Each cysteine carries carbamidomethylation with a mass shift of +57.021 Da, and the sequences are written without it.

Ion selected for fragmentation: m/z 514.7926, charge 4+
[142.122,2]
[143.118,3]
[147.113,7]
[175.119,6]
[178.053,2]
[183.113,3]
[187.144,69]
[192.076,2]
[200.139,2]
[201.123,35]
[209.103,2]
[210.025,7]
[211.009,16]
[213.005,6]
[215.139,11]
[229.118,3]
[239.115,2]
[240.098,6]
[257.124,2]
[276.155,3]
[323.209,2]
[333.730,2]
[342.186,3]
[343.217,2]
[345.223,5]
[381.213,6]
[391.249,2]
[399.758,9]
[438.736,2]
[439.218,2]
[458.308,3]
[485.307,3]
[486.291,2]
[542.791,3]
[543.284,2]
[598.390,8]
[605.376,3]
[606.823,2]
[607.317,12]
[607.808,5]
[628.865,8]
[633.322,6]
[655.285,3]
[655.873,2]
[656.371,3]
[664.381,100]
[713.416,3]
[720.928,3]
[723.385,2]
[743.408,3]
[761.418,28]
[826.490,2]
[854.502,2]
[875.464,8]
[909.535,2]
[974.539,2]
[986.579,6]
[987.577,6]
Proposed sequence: DLKKDLLQQVNPPKYEK, probability 0.99
Modified residues: none
Intensity explained: 26%
Backbone bonds with an ion: 8 of 16
Measured neutral mass: 2055.141 Da
Stretches of unproven order: D1-L2, D5-L6, L7-V10, P12-K14
What each peak is:
201.123: a2
761.418: y6
607.317: y10-NH3 2+
875.464: y7
147.113: y1
381.213: y6 2+
485.307: b4
743.408: y6-H2O
276.155: y2
542.791: y9-H2O 2+
229.118: b2
713.416: b6
606.823: y10-H2O 2+
543.284: y9-NH3 2+
323.209: internal PPK
439.218: y3

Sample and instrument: Derived from Drosophila melanogaster. Conditions of this sample: material: whole larvae lysate; extract: anti-Myc immunoprecipitation. The proteins underwent trypsin digestion. Measurements were performed with Q Exactive as the instrument.